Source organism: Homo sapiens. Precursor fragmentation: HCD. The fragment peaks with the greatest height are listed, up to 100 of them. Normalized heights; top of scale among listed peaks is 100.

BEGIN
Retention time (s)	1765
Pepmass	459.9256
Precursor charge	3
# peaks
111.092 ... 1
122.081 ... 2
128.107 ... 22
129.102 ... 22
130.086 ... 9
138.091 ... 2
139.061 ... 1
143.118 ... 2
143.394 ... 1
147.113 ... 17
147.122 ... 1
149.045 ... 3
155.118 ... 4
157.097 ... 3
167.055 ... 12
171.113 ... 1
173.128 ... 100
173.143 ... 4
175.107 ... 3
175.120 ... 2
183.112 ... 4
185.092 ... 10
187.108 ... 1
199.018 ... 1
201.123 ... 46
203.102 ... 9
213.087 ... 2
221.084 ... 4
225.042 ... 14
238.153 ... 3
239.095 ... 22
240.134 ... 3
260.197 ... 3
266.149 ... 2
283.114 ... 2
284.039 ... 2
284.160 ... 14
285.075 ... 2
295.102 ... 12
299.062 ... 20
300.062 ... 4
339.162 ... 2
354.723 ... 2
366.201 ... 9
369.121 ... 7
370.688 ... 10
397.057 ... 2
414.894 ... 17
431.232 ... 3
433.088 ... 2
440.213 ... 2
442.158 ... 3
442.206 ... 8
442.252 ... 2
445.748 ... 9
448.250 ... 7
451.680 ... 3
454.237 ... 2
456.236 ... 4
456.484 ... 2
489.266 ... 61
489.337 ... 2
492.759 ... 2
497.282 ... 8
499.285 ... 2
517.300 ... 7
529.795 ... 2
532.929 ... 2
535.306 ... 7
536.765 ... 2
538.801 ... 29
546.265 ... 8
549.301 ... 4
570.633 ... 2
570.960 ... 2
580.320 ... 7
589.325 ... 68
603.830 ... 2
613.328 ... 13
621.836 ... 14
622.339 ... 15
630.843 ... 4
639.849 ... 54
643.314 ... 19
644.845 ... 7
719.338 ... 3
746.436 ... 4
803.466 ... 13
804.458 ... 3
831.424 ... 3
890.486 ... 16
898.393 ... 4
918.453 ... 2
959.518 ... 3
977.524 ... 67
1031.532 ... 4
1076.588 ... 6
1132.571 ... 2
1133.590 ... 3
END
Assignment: VTTVSSGTKEQIK
Probability correct: 0.99
Mods: none | Formula: C58H104N16O22 | Calculated mass: 1376.7511 Da | Precursor mass error: +2.8 ppm | Matched intensity: 62% | Bond coverage: 10 of 12 | Protein: Aminoacyl tRNA synthase complex-interacting multifunctional protein 1 (AIMP1, Q12904) | Protein positions: 102-114
Marked peaks:
mz,ion
129.102,y1-H2O
130.086,y1-NH3
147.113,y1
173.128,a2
175.107,internal TT-CO
183.112,b2-H2O
185.092,internal TT-H2O
187.108,internal VS
201.123,b2
203.102,internal TT
260.197,y2
284.160,b3-H2O
431.232,b9++
445.748,y8++
489.266,y9++
499.285,y4-H2O
517.300,y4
529.795,y10-H2O++
538.801,y10++
580.320,y11-H2O++
589.325,y11++
630.843,y12-H2O++
639.849,y12++
746.436,y6
803.466,y7
890.486,y8
959.518,y9-H2O
977.524,y9
1076.588,y10